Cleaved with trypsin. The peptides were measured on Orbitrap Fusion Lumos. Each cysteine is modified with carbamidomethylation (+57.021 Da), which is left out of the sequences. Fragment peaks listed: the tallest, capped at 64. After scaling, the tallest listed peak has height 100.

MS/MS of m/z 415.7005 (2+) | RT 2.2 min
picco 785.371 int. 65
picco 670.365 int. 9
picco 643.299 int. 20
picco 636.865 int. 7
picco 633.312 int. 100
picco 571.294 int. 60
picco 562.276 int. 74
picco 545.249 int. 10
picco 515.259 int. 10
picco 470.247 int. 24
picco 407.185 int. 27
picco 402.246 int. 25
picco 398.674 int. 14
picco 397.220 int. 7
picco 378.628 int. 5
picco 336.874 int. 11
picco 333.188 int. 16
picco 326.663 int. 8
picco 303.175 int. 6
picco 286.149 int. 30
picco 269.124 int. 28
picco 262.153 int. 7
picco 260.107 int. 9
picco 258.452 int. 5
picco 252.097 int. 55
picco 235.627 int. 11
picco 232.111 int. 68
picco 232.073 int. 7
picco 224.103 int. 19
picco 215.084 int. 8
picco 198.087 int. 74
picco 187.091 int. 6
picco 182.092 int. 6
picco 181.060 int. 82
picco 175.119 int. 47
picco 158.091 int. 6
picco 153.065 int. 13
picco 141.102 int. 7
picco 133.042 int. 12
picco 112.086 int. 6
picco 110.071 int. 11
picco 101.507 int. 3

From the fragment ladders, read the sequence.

Charge 2+ and m/z 415.7005 put the neutral mass of the precursor at 829.386 Da.

In the y series, reading runs from the C-terminus and begins at water plus a proton (19.018):
y1 175.119: +156.101 = R
y2 262.153: +87.034 = S
y3 333.188: +71.035 = A
y4 470.247: +137.059 = H
y5 571.294: +101.047 = T
y6 670.365: +99.071 = V
From the last y ion up to MH+: 160.03 = C(+57.02)

The matching peptide is CVTHASR; 829.386 Da is its calculated mass.

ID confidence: 99%
Peak annotations: immonium H at 110.071; immonium R-NH3 at 112.086; a(1) at 133.042; y(1)-NH3 at 158.091; y(1) at 175.119; a(2) at 232.111; y(4)(2+) at 235.627; b(2) at 260.107; y(2) at 262.153; y(5)(2+) at 286.149; y(3) at 333.188; p-NH3(2+) at 407.185; y(4) at 470.247; y(5) at 571.294; y(6) at 670.365